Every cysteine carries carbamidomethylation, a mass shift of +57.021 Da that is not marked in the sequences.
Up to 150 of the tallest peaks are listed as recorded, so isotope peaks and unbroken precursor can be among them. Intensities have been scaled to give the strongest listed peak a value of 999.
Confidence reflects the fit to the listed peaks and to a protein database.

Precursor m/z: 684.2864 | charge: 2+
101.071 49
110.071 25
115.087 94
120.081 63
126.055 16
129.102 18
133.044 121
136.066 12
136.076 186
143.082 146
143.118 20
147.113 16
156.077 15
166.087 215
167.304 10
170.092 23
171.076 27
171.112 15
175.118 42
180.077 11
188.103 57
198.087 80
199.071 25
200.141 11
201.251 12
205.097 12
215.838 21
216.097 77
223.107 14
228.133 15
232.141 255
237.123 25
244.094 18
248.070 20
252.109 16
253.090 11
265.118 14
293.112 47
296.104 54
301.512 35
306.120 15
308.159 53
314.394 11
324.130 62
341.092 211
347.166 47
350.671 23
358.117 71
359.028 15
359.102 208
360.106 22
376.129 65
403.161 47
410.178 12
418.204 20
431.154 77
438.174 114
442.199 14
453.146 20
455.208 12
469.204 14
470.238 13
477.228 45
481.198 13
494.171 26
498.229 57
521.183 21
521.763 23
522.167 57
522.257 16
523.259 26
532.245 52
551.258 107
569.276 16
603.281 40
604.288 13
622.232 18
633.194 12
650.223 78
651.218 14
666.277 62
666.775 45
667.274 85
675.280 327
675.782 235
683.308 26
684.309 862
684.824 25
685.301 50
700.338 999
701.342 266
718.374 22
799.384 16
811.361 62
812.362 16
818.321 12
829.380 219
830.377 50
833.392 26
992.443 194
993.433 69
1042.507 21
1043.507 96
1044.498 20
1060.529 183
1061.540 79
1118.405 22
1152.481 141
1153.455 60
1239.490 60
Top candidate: QSCYEPANADGR
ID confidence: confident, 99%
Other possibilities: none
Modified residues: only the fixed ones
Molecular formula: C54H82N18O22S
Theoretical neutral mass: 1366.5572 Da
Precursor mass error: +0.8 ppm
Share of listed intensity explained: 54%
Fragment matches: y1 +R 175.118 | y2 +G 232.141 | y3 +D 347.166 | y4 +A 418.204 | y5 +N 532.245 | y6 +A 603.281 | y7 +P 700.338 | y7++ 350.671 | y8 +E 829.380 | y9 +Y 992.443 | y10 +C 1152.481 | y11 +S 1239.490 | b2 +QS 216.097 | b3 +C 376.129 | y8-H2O 811.361 | b2-H2O 198.087 | b2-NH3 199.071 | b3-H2O 358.117 | b3-NH3 359.102 | b4-H2O 521.183 | b4-NH3 522.167 | b5-H2O 650.223 | b5-NH3 651.218 | b7-H2O 818.321 | b10-H2O 1118.405 | a1 101.071 | a2 188.103 | precursor-H2O++ 675.280 | int(ADG) 244.094 | int(SC) 248.070 | int(YE-CO) 265.118 | int(YE) 293.112 | int(CYE) 453.146 | int(PANAD) 469.204 | imm. C(cam) 133.044 | imm. Y 136.076 | b3-NH3 13C 360.106 | y6 13C 604.288 | precursor-H2O++ 13C 675.782 | y7 13C 701.342 | y8-H2O 13C 812.362 | y8 13C 830.377

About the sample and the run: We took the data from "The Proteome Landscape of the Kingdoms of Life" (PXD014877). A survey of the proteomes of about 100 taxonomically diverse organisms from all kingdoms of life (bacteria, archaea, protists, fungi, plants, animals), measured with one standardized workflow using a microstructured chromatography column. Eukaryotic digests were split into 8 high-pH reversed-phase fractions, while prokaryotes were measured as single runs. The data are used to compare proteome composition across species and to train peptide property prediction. Conditions of this sample: organism: Gallus gallus; fraction: high-pH fraction 7. Peptides were generated by digestion with trypsin. Instrument: Q Exactive, HCD.